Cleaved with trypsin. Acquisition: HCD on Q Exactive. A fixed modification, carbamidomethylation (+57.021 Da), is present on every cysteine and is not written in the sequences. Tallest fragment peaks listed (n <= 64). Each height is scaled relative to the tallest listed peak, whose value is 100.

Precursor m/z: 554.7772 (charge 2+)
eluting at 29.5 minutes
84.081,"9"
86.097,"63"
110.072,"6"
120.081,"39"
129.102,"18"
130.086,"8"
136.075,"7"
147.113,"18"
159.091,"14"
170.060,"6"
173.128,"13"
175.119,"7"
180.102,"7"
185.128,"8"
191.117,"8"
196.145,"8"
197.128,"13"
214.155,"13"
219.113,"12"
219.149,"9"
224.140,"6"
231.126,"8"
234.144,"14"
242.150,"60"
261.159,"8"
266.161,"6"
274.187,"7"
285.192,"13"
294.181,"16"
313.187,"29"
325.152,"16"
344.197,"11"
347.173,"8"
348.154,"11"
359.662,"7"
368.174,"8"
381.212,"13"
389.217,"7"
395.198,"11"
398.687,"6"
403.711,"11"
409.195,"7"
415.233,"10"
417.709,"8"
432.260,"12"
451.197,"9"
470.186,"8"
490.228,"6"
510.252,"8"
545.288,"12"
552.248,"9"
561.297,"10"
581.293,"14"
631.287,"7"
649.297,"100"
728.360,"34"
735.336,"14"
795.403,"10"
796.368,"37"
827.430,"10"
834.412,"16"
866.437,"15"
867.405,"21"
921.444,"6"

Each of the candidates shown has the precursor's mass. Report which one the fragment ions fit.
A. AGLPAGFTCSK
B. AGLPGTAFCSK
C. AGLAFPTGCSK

The answer is C. Match counts for b and y ions: 4 for A, 4 for B and 11 for C.

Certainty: 99%
Peaks accounted for: y1 = 147.11, y2 = 234.14, y4 = 451.20, y5 = 552.25, y6 = 649.30, y6 2+ = 325.15, y7 = 796.37, y7 2+ = 398.69, y8 = 867.41, b3 = 242.15, b4 = 313.19, y1-H2O = 129.10, y1-NH3 = 130.09, y6-H2O = 631.29, y10-H2O 2+ = 510.25, b3-H2O = 224.14, a3 = 214.16, a4 = 285.19, internal LA = 185.13, internal AF-CO = 191.12, internal AF = 219.11, internal GLAF = 389.22, K-NH3 immonium = 84.08, L/I immonium = 86.10, F immonium = 120.08
Likely interfering peptide: KHPEENVVFAEFSK [z=3] - b2 = 266.16, y3 = 381.21, y5 = 581.29, y6 = 728.36, y7 = 827.43, b7 = 834.41